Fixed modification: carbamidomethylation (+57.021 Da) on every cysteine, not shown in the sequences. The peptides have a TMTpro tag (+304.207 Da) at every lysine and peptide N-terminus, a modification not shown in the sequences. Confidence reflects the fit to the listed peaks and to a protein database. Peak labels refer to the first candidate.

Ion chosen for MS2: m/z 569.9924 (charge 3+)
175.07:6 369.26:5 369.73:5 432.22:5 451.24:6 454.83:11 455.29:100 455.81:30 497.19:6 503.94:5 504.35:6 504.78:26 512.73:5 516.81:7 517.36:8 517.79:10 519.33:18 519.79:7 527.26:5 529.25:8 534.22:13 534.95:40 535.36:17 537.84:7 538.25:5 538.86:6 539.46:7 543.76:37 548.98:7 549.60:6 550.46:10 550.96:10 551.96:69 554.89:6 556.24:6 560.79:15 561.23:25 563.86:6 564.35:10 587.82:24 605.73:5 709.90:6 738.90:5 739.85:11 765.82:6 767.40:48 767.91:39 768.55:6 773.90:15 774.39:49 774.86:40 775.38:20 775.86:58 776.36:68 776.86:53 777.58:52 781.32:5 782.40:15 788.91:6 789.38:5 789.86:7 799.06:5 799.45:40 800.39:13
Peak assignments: 175.07 [y1 +R], 799.45 [y7], 455.29 [b3++ +KGD], 519.33 [b4++ +Q], 709.90 [b8++], 767.40 [b9++ +D], 782.40 [y7-NH3], 564.35 [precursor-H2O+++], 800.39 [y7 isotope]
Leading candidate: KGDQPNGLDR
Certainty: 90%
Molecular formula: C60[13C]14H124N18[15N]4O23
Mass error: -0.4 ppm
Explained intensity: 22%
Bonds covered: 4 of 9
Protein's organism: Streptomyces formicae
Order taken from the database: K1-D3, P5-L8

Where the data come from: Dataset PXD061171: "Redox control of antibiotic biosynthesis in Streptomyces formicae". Source organism: Streptomyces formicae. Experimental condition: material: whole-cell biomass; medium: SFM agar; time: 5 days growth. Digestion: trypsin. The measurements used Orbitrap Eclipse as the mass spectrometer and CID for fragmentation. Expect fragment mass errors of up to 0.5 m/z.